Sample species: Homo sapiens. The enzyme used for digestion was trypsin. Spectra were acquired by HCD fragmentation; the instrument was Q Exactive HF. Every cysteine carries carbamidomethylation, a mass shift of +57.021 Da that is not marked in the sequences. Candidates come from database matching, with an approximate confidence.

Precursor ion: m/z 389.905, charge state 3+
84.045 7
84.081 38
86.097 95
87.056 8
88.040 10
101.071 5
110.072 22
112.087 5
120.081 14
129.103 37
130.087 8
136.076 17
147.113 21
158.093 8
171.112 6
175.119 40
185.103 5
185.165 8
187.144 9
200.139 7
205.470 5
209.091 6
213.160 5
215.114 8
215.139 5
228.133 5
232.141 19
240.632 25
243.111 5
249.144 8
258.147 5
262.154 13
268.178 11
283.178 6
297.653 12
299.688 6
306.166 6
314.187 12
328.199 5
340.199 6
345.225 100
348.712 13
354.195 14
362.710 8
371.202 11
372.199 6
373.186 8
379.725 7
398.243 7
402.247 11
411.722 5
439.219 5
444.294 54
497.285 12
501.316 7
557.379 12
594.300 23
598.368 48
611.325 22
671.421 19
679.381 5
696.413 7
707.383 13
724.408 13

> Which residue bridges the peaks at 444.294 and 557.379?
Observed difference: 113.085. Matching residue: leucine or isoleucine (L/I). Residue mass: 113.084.

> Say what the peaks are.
[(175.119, "y(1) +R"), (232.141, "y(2) +G"), (345.225, "y(3) +I"), (444.294, "y(4) +V"), (557.379, "y(5) +L"), (671.421, "y(6) +N"), (497.285, "b(4)"), (249.144, "b(4)++"), (611.325, "b(5) +N"), (306.166, "b(5)++"), (724.408, "b(6) +L"), (362.710, "b(6)++"), (158.093, "y(1)-NH3"), (215.114, "y(2)-NH3"), (328.199, "y(3)-NH3"), (268.178, "b(2)-NH3"), (240.632, "b(4)-NH3++"), (594.300, "b(5)-NH3"), (297.653, "b(5)-NH3++"), (707.383, "b(6)-NH3"), (354.195, "b(6)-NH3++"), (696.413, "a(6)"), (171.112, "internal IG"), (185.165, "internal LV-CO"), (200.139, "internal NL-CO"), (213.160, "internal LV"), (228.133, "internal NL"), (84.081, "Imm-K-NH3"), (86.097, "Imm-L/I"), (87.056, "Imm-N"), (112.087, "Imm-R-NH3")]

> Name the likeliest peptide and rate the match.
KRPN(deam)NLVIGR [0.95]

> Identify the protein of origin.
Ribosome production factor 2 homolog (RPF2, Q9H7B2), residues 98 to 107.